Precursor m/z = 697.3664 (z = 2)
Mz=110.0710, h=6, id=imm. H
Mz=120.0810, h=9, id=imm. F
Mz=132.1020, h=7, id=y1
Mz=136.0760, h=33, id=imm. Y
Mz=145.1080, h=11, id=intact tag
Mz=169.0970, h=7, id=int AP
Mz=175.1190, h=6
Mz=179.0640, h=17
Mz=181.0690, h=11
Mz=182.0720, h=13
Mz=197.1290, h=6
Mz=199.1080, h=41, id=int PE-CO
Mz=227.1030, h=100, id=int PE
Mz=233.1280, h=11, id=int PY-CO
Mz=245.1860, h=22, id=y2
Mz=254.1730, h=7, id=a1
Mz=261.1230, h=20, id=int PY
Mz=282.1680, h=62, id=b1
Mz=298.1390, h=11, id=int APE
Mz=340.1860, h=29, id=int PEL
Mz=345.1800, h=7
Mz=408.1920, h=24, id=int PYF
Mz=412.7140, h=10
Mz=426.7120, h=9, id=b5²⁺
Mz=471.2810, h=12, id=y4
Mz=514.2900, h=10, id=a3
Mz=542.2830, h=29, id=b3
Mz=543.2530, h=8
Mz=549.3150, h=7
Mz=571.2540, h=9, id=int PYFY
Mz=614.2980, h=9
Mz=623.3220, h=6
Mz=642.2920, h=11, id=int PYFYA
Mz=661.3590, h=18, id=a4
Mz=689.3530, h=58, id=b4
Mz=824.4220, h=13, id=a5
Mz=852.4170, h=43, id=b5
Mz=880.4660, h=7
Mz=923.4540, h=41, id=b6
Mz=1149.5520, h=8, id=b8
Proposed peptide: [+144.1021]-HPYFYAPELL
Confidence in the match: 0.99
Elemental formula: C67[13C]3H96N13[15N]O16
Error: -1.2 ppm
Explained intensity: 86%
Observed mass: 1392.718 Da
Specificity: one end was not made by the enzyme
Residues whose order the peaks leave open: P2-Y3, P7-E8

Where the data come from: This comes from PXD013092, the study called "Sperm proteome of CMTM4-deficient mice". Species sampled: Mus musculus. Sample details: material: sperm; itraq mix: Cmtm4 knockout and wild type. The sample was digested using trypsin. The instrument was Q Exactive.